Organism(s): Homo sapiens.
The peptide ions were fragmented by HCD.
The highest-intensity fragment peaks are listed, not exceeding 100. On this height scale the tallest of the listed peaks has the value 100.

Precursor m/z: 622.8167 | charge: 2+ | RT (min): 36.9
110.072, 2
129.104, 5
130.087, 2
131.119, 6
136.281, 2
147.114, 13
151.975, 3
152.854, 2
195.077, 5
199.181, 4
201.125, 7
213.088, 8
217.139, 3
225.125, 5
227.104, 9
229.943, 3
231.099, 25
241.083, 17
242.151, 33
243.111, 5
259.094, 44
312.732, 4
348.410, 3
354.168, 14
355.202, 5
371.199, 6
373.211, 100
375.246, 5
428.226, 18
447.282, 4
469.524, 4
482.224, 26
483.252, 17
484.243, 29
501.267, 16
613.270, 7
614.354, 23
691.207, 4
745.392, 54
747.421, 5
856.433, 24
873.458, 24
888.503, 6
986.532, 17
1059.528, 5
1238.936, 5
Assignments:
| m/z | ion |
|---|---|
| 129.104 | y1-H2O |
| 130.087 | y1-NH3 |
| 147.114 | y1 |
| 227.104 | internal-PE |
| 231.099 | a2 |
| 241.083 | b2-H2O |
| 242.151 | internal-LQ |
| 259.094 | b2 |
| 354.168 | b3-H2O |
| 355.202 | y3-H2O |
| 373.211 | y3 |
| 428.226 | y7-H2O^2 |
| 482.224 | b4-H2O |
| 483.252 | y4-H2O |
| 484.243 | y4-NH3 |
| 501.267 | y4 |
| 613.270 | b5-H2O |
| 614.354 | y5 |
| 745.392 | y6 |
| 856.433 | y7-NH3 |
| 873.458 | y7 |
| 986.532 | y8 |
ID: EELQMIQPEK
Confidence: 99%
Modified residues: none; Formula: C53H89N13O19S; Mass error: +5.6 ppm; Bond coverage: 7 of 9